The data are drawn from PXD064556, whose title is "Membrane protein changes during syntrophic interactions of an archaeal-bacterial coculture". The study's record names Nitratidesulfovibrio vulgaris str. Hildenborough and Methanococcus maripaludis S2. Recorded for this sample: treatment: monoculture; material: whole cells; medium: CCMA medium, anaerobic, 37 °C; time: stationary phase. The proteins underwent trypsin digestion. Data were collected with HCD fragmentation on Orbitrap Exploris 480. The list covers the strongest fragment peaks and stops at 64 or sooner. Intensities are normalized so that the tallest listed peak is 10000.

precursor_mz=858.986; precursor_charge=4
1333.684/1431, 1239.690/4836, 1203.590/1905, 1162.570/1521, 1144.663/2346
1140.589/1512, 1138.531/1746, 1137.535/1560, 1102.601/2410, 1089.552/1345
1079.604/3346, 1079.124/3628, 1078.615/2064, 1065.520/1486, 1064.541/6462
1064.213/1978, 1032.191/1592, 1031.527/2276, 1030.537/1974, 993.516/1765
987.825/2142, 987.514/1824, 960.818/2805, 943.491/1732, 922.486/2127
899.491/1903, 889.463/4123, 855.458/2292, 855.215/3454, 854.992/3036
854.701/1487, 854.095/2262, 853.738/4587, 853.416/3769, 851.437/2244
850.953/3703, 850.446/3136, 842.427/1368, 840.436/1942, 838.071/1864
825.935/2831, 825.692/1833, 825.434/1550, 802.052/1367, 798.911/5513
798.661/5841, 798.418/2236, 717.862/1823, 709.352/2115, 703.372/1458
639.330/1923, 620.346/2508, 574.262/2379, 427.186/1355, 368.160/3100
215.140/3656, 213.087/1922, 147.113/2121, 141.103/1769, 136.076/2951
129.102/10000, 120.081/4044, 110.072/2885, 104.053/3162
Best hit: KAEELLDQNVHPTIVVKGYQAAAQKAQELLK
Confidence in the match: tentative, 60%
Lower-ranked matches: something else, tentative, 40%
Annotated peaks:
129.102  y1-H2O
1079.124  y20++ M+1
136.076  Imm-Y
110.072  Imm-H
147.113  y1
1078.615  y20++
639.330  b11++
1140.589  b10